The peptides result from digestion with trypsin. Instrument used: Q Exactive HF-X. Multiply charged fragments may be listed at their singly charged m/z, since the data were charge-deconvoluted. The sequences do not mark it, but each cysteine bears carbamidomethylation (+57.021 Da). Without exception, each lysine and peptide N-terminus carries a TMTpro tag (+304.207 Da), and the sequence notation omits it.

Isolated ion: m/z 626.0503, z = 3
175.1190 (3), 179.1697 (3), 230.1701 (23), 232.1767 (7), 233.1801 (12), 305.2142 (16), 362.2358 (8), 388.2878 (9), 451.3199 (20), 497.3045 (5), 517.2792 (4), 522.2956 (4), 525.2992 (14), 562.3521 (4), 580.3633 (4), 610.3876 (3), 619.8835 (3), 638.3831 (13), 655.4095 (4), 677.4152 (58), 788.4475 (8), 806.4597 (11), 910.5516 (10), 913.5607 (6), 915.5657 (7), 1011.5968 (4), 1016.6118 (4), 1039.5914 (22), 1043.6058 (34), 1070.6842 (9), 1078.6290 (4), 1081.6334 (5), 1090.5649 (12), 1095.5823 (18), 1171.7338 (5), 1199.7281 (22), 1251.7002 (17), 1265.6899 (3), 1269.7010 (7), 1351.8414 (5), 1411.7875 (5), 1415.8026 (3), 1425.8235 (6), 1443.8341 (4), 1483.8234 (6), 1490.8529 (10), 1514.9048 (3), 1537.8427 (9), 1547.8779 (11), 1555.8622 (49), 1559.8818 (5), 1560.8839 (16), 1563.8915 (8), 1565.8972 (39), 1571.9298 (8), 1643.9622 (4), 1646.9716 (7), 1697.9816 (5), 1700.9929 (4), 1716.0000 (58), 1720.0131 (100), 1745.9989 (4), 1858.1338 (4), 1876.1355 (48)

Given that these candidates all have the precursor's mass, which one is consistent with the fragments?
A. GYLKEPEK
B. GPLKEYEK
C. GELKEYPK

Option A. Matching the b and y ions to the spectrum gives 13 for A, 5 for B and 4 for C.

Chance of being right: 99%
Assignments: {"cleaved tag": 305.2142, "b1+": 362.2358, "y1+": 451.3199, "a2+": 497.3045, "b2+": 525.2992, "y2-H2O+": 562.3521, "y2+": 580.3633, "a3+": 610.3876, "y5++": 619.8835, "b3+": 638.3831, "y3+": 677.4152, "y4-H2O+": 788.4475, "y4+": 806.4597, "b4+": 1070.6842, "a5+": 1171.7338, "b5+": 1199.7281, "y6+": 1351.8414, "b7+": 1425.8235, "y7+": 1514.9048, "prec+": 1876.1355}